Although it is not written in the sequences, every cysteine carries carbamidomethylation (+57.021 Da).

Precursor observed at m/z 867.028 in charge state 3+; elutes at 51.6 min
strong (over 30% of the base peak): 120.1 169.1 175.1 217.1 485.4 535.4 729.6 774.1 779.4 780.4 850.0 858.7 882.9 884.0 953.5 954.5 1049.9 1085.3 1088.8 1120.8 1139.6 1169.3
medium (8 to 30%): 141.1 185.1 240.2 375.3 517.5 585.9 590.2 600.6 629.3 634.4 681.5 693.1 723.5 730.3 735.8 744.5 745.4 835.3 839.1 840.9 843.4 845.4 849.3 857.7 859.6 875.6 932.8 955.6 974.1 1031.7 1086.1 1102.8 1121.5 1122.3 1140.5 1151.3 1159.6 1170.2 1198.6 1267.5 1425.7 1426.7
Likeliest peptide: FDPAASFVSHDGTGAGESSGEECER
Confidence in the match: 0.99
Modified residues: only the fixed ones; Chemical formula: C106H155N31O44S; Monoisotopic mass: 2598.0565 Da; Share of listed intensity explained: 40%; Bonds covered: 11 of 24; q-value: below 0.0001; Organism: Toxoplasma gondii; Stretches of unproven order: F1-D2, A5-F7, S9-D11, G12-T13, G14-A15, G16-E17, G20-E24
Ions assigned: 858.7 b18-H2O++ | 1085.3 y21++ | 1169.3 y23++ | 953.5 y8+ | 1139.6 y10+ | 779.4 y6+ | 175.1 y1+ | 954.5 y8+ isotope | 882.9 y17++ | 120.1 F immonium | 1120.8 y22++ | 1031.7 a10+ | 849.3 y7-NH3+ | 1267.5 y12+ | 1425.7 y14+ | 835.3 b8+ | 1121.5 y10-H2O+ | 932.8 y18++ | 1426.7 y14+ isotope | 634.4 y12++ | 1140.5 y10+ isotope

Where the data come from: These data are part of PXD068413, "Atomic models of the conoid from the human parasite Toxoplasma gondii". The sample comes from Toxoplasma gondii. Protease for the digest: trypsin. Tandem mass spectra were obtained on Orbitrap Eclipse. Fragment tolerance: 0.5 m/z.